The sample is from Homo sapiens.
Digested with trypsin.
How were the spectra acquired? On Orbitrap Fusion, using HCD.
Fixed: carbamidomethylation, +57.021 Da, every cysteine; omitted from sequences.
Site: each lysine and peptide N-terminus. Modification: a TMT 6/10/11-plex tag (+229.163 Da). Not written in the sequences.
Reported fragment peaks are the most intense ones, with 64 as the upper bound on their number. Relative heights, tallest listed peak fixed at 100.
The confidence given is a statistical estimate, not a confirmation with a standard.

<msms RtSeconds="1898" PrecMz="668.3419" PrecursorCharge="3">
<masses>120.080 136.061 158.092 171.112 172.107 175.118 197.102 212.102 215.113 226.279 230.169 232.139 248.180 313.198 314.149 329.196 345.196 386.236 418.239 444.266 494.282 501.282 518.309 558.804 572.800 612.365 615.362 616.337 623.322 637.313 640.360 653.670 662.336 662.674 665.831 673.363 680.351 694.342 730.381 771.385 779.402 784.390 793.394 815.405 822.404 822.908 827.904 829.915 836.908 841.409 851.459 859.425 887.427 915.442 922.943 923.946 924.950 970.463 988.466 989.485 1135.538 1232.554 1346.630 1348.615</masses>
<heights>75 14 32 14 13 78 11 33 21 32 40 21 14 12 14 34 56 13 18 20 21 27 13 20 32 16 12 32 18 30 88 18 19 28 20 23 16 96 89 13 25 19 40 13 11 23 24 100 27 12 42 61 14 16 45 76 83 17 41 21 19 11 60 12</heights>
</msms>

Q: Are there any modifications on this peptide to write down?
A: Negative.

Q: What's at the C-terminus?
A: Arginine (R)

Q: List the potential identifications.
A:
1. DVGRPNFEEGGPTSVGR	99%

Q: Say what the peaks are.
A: [(175.12, "y1"), (232.14, "y2"), (418.24, "y4"), (616.34, "y6"), (673.36, "y7"), (730.38, "y8"), (859.43, "y9"), (988.47, "y10"), (1135.54, "y11"), (1346.63, "y13"), (829.92, "y16++"), (345.20, "b1"), (444.27, "b2"), (501.28, "b3"), (329.20, "b4++"), (572.80, "b8++"), (637.31, "b9++"), (665.83, "b10++"), (694.34, "b11++"), (793.39, "b13++"), (836.91, "b14++"), (158.09, "y1-NH3"), (215.11, "y2-NH3"), (313.20, "y3-H2O"), (841.41, "y9-H2O"), (970.46, "y10-H2O"), (1232.55, "y12-NH3"), (640.36, "b4-NH3"), (851.46, "b6-NH3"), (784.39, "b13-H2O++"), (827.90, "b14-H2O++"), (662.34, "parent-H2O+++"), (212.10, "int PN"), (120.08, "F immonium"), (230.17, "cleaved tag"), (662.67, "parent-H2O+++ M+1")]

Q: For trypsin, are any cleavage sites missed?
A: None.